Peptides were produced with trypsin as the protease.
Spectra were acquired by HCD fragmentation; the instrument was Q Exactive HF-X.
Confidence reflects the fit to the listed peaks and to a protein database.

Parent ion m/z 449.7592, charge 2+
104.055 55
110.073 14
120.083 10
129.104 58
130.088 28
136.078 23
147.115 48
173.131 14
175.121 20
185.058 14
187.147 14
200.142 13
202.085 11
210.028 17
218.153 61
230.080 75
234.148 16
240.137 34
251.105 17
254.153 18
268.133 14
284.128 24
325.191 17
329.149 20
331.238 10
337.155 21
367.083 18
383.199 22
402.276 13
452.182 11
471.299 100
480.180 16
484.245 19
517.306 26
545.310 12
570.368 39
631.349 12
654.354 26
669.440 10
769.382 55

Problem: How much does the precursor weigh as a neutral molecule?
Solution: In daltons, 897.504, from (m/z − 1.00728) × 2.

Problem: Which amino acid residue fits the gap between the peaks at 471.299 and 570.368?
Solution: That is a gap of 99.069, so it matches valine (V) (residue mass 99.068).

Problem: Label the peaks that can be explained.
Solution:
y1: 147.115
y2: 218.153
y5: 471.299
y6: 570.368
y7: 669.440
b2: 230.080
b3: 329.149
y1-H2O: 129.104
y1-NH3: 130.088
y2-H2O: 200.142
a2: 202.085
int VPG: 254.153
int PGVA: 325.191

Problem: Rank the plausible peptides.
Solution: DNVVPGVAK
ID confidence: 0.99

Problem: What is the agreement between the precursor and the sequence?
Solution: The m/z calculates to 449.7533, so the error is +13.2 ppm.

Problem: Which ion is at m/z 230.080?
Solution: mz=230.080; ion=b2; description=the first 2 residues (DN), charge 1+

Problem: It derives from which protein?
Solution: Dipeptidase PepV (pepV, A0AB35G0P2, Leuconostoc gelidum), residues 224 to 232 (shared; other genes: 2).